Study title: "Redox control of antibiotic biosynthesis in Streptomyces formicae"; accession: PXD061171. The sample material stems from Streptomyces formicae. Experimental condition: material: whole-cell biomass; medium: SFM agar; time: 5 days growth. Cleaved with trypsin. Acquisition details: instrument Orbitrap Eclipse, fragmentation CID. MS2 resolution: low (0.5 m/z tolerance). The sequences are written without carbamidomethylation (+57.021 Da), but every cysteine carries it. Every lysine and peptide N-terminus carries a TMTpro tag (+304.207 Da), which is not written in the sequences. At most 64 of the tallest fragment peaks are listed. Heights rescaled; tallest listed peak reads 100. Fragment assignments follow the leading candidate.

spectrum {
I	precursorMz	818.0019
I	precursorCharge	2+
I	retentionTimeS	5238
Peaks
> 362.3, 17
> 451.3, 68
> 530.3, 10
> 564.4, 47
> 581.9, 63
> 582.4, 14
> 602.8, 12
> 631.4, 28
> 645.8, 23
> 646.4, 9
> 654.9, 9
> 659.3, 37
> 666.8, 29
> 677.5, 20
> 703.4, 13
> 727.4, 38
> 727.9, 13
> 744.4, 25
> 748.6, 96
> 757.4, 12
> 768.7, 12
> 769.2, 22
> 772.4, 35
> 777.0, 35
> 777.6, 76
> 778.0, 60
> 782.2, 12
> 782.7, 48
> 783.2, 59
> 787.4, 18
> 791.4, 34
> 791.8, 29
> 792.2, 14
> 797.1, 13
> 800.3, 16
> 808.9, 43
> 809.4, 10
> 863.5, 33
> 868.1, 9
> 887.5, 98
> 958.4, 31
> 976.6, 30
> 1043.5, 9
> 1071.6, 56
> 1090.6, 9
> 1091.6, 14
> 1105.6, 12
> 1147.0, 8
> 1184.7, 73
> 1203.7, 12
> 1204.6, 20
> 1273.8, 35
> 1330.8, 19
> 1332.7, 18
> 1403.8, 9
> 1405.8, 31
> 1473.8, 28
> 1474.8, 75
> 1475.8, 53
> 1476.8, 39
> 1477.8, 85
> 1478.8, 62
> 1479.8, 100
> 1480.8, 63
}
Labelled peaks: 451.3 -> y1 | 564.4 -> y2 | 677.5 -> y3 | 748.6 -> y4 | 863.5 -> y5 | 976.6 -> y6 | 1105.6 -> y7 | 1273.8 -> y9 | 362.3 -> b1 | 530.3 -> b3 | 659.3 -> b4 | 772.4 -> b5 | 887.5 -> b6 | 958.4 -> b7 | 1071.6 -> b8 | 1184.7 -> b9 | 631.4 -> a4 | 808.9 -> p-18^2
Putative peptide: GPAELDALLK
Reliability: secure
Formula: C62[13C]14H129N13[15N]4O21 | Theoretical neutral mass: 1633.9900 Da | Mass error: -0.5 ppm | Explained intensity: 36% | Backbone bonds with an ion: 8 of 9 | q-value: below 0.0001 | Organism: Streptomyces formicae | Measured neutral mass: 1633.989 Da | Residues whose order the peaks leave open: P2-A3